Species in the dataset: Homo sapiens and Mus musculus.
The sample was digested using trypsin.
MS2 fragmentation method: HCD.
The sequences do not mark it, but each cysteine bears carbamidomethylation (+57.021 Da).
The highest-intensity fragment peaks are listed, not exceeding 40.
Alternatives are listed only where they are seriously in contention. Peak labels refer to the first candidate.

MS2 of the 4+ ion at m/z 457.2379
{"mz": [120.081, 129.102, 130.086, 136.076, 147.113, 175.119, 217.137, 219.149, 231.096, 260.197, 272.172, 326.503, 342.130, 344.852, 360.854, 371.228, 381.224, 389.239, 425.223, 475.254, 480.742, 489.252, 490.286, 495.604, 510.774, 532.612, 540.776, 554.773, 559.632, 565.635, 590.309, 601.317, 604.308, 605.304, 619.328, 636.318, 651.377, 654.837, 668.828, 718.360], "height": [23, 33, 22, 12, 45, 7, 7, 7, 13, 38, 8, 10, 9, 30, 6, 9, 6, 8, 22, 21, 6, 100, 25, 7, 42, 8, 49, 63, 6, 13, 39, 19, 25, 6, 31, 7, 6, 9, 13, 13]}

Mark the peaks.
b7^2 489.252, b8^2 554.773, y1 147.113, y2 260.197, y1-H2O 129.102, y5 619.328, b9^2 604.308, y4 490.286, b6^2 425.223, y1-NH3 130.086, y5-H2O 601.317, int. ET 231.096, y13^3 565.635, b10^2 668.828, imm(Y) 136.076, b7^3 326.503, y3-H2O 371.228, y3 389.239, a2 217.137, b7-NH3^2 480.742

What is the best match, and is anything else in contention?
MIREYRQMVETELK
Confidence in the match: 99%

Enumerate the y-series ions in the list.
y1, y2, y3, y4, y5 and y13.

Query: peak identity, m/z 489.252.
The signal at m/z 489.252 corresponds to b7^2, namely the first 7 residues (MIREYRQ), charge 2+.

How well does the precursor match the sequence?
From the calculated m/z, 457.2379, an error of -0.1 ppm follows.